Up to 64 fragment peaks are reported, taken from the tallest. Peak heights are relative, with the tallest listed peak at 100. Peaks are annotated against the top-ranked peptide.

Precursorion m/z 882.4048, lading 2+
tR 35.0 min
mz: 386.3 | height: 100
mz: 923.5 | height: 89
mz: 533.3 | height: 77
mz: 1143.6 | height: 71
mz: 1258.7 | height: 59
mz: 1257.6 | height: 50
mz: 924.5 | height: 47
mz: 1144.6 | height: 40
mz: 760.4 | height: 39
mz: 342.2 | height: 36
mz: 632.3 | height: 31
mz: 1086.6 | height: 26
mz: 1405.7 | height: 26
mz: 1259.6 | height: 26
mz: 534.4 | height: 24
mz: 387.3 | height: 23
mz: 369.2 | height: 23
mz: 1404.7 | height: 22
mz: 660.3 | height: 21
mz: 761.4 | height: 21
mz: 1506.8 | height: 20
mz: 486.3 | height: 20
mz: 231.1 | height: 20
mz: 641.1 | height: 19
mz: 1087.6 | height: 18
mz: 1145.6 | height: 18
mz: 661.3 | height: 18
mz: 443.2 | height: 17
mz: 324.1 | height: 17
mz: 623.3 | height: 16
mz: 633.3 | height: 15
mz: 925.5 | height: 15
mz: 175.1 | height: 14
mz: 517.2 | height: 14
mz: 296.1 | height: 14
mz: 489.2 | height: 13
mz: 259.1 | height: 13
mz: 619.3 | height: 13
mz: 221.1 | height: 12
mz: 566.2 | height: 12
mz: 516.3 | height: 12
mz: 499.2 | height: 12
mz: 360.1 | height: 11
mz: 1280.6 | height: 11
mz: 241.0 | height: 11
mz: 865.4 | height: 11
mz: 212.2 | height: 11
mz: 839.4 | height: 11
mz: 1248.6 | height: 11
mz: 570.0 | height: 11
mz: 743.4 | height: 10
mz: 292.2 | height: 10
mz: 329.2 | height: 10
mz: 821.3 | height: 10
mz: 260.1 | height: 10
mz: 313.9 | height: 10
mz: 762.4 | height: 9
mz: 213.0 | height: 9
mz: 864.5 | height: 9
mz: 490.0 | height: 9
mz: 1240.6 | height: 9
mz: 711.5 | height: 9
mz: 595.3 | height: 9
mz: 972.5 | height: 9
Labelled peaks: 175.1 (y1), 231.1 (a2), 241.0 (b2-H2O), 259.1 (b2), 342.2 (b3-H2O), 360.1 (b3), 369.2 (y3-NH3), 386.3 (y3), 387.3 (y3 M+1), 489.2 (b4-H2O), 516.3 (y4-NH3), 533.3 (y4), 534.4 (y4 M+1), 632.3 (y5), 633.3 (y5 M+1), 660.3 (b6-H2O), 743.4 (y6-NH3), 760.4 (y6), 761.4 (y6 M+1), 923.5 (y7), 924.5 (y7 M+1), 1086.6 (y8), 1087.6 (y8 M+1), 1143.6 (y9), 1144.6 (y9 M+1), 1240.6 (y10-NH3), 1257.6 (y10), 1404.7 (y11)
Candidate peptides:
#1 EETFNGYYQVFPNR: 99%
Molecular formula: C81H110N20O25; Precursor mass error: -0.0 ppm; Matched intensity: 63%; Precursor neutral mass: 1762.795 Da

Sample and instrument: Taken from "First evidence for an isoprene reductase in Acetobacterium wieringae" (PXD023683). An anaerobic enrichment culture dominated by Acetobacterium wieringae (with a minor Comamonas sp.) was grown on H2/bicarbonate with or without isoprene to find proteins involved in isoprene reduction to methylbutene. Label-free comparative metaproteomics of replicate cultures from both conditions was combined with metagenome-assembled genomes. Recorded for this sample: organism: enrichment culture (Acetobacterium wieringae and Comamonas sp.); material: cells; medium: H2/bicarbonate minimal medium; treatment: isoprene; time: 10 days. Protein cleavage by trypsin. MS2 spectra: HCD, acquired on Orbitrap Fusion Lumos. Low-resolution MS/MS; allow 0.5 m/z on fragment masses.